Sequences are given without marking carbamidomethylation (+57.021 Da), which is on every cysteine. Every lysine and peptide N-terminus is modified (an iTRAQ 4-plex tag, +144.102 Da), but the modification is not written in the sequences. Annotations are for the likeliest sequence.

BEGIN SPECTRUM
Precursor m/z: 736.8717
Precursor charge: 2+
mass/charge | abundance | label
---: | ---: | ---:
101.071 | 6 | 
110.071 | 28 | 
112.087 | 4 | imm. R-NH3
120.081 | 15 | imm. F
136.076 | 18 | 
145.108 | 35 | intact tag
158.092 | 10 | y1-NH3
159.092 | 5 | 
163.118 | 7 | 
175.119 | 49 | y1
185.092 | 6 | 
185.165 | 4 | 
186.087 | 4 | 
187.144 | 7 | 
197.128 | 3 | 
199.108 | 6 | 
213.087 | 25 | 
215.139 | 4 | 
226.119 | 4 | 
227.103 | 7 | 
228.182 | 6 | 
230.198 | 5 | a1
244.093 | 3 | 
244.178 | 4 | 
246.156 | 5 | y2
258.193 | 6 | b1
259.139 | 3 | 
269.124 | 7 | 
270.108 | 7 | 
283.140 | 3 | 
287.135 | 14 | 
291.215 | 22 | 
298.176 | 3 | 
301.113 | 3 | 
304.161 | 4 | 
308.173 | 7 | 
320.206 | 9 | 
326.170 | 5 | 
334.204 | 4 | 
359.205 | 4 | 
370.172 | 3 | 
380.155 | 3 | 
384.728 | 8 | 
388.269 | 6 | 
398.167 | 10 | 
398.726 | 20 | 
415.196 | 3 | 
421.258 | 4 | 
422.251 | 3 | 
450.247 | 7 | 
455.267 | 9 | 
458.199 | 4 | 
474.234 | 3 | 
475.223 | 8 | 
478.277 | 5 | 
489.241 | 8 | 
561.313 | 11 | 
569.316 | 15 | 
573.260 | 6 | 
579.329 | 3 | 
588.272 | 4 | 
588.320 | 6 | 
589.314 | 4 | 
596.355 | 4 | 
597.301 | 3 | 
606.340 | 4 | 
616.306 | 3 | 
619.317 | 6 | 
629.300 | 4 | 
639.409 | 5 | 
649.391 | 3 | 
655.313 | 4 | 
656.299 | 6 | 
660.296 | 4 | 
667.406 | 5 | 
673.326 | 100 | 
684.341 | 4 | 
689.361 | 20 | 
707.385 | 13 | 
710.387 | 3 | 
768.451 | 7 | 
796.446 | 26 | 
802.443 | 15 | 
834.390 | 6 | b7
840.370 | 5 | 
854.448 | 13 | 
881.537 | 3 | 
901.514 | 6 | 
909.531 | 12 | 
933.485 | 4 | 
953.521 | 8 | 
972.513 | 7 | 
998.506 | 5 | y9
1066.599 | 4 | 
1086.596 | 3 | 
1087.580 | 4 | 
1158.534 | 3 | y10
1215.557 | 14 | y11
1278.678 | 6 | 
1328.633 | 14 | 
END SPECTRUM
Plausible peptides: {"LGCSASNFVFAR": "90%"}
Modified residues: only the fixed ones
Formula: C62[13C]3H101N18[15N]O18S
Error: -5.1 ppm
Share of listed intensity explained: 18%
Bond coverage: 6 of 11
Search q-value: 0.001
Taxon: Mus musculus
Neutral mass: 1471.729 Da
Residues the ladder does not order: S4-N7, F8-F10

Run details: The sample was sourced from Mus musculus. Conditions of this sample: material: sperm; itraq mix: Cmtm4 knockout and wild type. The digesting enzyme was trypsin. Data acquired on Q Exactive.